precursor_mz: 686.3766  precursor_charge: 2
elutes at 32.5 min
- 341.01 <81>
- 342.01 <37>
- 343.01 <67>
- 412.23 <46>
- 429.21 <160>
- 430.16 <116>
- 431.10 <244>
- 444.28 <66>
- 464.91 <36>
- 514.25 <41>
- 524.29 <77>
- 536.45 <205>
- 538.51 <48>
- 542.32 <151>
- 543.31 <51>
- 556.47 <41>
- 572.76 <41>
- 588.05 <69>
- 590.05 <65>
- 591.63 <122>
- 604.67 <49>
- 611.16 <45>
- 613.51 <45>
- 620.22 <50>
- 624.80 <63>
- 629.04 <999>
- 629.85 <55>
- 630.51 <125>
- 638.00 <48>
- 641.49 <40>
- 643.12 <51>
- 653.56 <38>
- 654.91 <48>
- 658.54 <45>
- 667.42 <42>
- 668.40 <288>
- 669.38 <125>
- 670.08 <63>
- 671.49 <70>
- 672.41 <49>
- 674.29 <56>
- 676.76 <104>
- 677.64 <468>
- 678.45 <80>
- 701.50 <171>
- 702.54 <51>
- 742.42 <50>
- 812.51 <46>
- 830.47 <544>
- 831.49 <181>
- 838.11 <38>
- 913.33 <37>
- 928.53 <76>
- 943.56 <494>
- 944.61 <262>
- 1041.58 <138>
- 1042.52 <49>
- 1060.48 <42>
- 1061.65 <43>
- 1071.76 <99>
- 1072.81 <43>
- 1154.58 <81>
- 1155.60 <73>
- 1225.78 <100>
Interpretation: DGQKIEAGELIAK (99%)
Formula: C59H102N16O21 | Calculated monoisotopic mass: 1370.7405 Da | Precursor error: -1.4 ppm | Intensity explained: 68% | Neutral mass: 1370.739 Da
Annotated peaks:
m/z 629.04: y12 2+
m/z 830.47: y8
m/z 943.56: y9
m/z 677.64: precursor-H2O 2+
m/z 944.61: y9 isotope
m/z 536.45: y10 2+
m/z 831.49: y8 isotope
m/z 701.50: y7
m/z 429.21: b4
m/z 542.32: b5
m/z 1041.58: b10
m/z 630.51: y6
m/z 591.63: y11-H2O 2+
m/z 1225.78: b12
m/z 1071.76: y10
m/z 1154.58: b11
m/z 524.29: b5-H2O
m/z 928.53: b9
m/z 1155.60: b11 isotope
m/z 671.49: b6
m/z 444.28: y4
m/z 543.31: b5 isotope
m/z 702.54: y7 isotope
m/z 742.42: b7
m/z 1042.52: b10 isotope
m/z 812.51: y8-H2O
m/z 412.23: b4-NH3
m/z 1072.81: y10 isotope
m/z 556.47: y5-NH3

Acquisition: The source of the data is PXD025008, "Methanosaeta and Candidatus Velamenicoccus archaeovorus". Conditions of this sample: run type: fraction series; organism: Methanosaeta and Candidatus Velamenicoccus archaeovorus (enrichment culture); material: cells; medium: methanogenic medium with limonene as carbon source; fraction: gel slice 01. Proteolysis: trypsin. Instrument: LTQ Orbitrap Velos; fragmentation: CID. Expect fragment mass errors of up to 0.5 m/z.